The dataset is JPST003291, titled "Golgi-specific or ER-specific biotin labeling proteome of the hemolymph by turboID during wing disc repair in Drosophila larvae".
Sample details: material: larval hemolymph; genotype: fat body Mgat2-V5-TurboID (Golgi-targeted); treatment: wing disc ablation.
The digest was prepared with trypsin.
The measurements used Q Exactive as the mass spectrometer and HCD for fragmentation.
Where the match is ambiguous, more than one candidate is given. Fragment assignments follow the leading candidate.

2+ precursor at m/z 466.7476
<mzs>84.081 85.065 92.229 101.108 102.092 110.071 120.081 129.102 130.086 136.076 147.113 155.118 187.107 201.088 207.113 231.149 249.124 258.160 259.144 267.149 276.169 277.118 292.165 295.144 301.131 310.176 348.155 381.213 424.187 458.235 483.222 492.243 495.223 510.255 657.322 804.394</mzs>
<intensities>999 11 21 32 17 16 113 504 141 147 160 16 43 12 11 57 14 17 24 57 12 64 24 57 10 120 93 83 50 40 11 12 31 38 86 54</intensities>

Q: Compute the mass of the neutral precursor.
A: The value is 931.481 Da, the product of (m/z − 1.00728) and 2.

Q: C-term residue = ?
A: K (lysine).

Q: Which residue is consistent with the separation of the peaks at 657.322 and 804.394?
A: They sit 147.072 apart, and that matches phenylalanine (F) (residue mass 147.068).

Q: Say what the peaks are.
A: y1+ +K = 147.113, y2+ +Y = 310.176, y3+ +A = 381.213, y4+ +E = 510.255, y5+ +F = 657.322, y6+ +F = 804.394, b2+ +KF = 276.169, y1-H2O+ = 129.102, y1-NH3+ = 130.086, y2-H2O+ = 292.165, y4-H2O+ = 492.243, b2-H2O+ = 258.160, b2-NH3+ = 259.144, a1+ = 101.108, parent-NH3++ = 458.235, int FEA = 348.155, int FFE = 424.187, int FFEA = 495.223, Imm-K-NH3 = 84.081, Imm-F = 120.081, Imm-Y = 136.076

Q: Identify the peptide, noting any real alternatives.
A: KFFEAYK 99%

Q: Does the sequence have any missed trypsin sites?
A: 1 missed: after K1.

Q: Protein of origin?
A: Larval serum protein 1 beta chain (Lsp1beta, P11996), residues 78 to 84.

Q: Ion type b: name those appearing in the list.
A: b2.